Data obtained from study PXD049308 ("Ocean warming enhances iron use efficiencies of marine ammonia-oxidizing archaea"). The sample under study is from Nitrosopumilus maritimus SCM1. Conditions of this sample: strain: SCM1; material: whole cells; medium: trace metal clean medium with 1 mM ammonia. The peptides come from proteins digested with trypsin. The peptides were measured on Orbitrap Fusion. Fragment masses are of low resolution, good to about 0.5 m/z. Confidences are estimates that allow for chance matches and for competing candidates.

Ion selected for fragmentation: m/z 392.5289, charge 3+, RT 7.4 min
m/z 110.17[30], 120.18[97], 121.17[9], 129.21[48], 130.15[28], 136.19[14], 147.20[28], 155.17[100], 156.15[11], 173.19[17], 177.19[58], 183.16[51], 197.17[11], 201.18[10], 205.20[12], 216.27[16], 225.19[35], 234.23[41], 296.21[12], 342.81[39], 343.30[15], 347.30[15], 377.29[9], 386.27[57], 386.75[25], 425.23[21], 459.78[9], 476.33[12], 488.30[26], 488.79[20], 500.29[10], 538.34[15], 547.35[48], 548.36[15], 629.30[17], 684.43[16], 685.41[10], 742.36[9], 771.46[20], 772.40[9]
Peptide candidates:
- EAGFSHAEISK - 0.99
Mods: none | Chemical formula: C51H78N14O18 | Calculated monoisotopic mass: 1174.5619 Da | Precursor mass error: +2.6 ppm | Explained intensity: 59% | Bond coverage: 9 of 10 | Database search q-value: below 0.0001 | Organism: Nitrosopumilus maritimus | Precursor neutral mass: 1174.565 Da | Order not fixed by the main ion series: E1-A2
Peak labels:
| m/z | ion |
|---|---|
| 147.20 | y1 |
| 234.23 | y2 |
| 347.30 | y3 |
| 476.33 | y4 |
| 547.35 | y5 |
| 684.43 | y6 |
| 342.81 | y6^2 |
| 771.46 | y7 |
| 386.27 | y7^2 |
| 459.78 | y8^2 |
| 488.30 | y9^2 |
| 201.18 | b2 |
| 629.30 | b6 |
| 129.21 | y1-H2O |
| 183.16 | b2-H2O |
| 173.19 | a2 |
| 377.29 | a4 or y7-H2O^2 |
| 110.17 | immonium H |
| 120.18 | immonium F |
| 548.36 | y5 iso1 |
| 772.40 | y7 iso1 |